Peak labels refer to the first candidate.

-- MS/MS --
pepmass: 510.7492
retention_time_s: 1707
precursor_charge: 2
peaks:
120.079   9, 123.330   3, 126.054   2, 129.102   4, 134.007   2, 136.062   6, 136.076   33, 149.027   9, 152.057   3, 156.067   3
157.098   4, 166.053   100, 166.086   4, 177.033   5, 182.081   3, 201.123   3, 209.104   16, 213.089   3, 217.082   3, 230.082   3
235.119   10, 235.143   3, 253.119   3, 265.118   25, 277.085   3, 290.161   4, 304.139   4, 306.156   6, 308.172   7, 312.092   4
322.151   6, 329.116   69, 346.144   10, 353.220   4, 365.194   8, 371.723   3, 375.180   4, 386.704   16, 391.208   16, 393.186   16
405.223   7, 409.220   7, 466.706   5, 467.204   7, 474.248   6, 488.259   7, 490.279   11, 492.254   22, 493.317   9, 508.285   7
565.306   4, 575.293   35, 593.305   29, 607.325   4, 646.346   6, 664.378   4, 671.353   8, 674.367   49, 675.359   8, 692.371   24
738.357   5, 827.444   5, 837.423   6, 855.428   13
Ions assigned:
| m/z | ion |
|---|---|
| 166.053 | y1 +M(ox) |
| 329.116 | y2 +Y |
| 322.151 | b3 +SPH |
| 393.186 | b4 +A |
| 492.254 | b5 +V |
| 593.305 | b6 +T |
| 692.371 | b7 +V |
| 855.428 | b8 +Y |
| 265.118 | y2-CH4SO |
| 304.139 | b3-H2O |
| 375.180 | b4-H2O |
| 474.248 | b5-H2O |
| 575.293 | b6-H2O |
| 674.367 | b7-H2O |
| 837.423 | b8-H2O |
| 157.098 | a2 |
| 365.194 | a4 |
| 565.306 | a6 |
| 664.378 | a7 |
| 827.444 | a8 |
| 201.123 | int. VT |
| 209.104 | int. HA |
| 235.119 | int. PH |
| 306.156 | int. PHA |
| 308.172 | int. HAV |
| 405.223 | int. PHAV |
| 409.220 | int. HAVT |
| 136.076 | immonium Y |
Rank 1: SPHAVTVYM(ox)
Confidence in the match: 0.99
PTMs: oxidation on M9
Formula: C45H69N11O14S
Calculated monoisotopic mass: 1019.4746 Da
Precursor neutral mass: 1019.484 Da

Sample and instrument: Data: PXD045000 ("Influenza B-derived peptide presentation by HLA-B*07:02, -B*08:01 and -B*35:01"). The sample comes from Homo sapiens. Sample conditions: strain: C1R.B*35:01; material: B-lymphoblastoid cells; genotype: transfected with HLA-B*35:01; treatment: uninfected; extract: HLA class I peptides immunopurified with W6/32 antibody; fraction: pool 6. No protease was added before measurement. Data acquired on Q Exactive.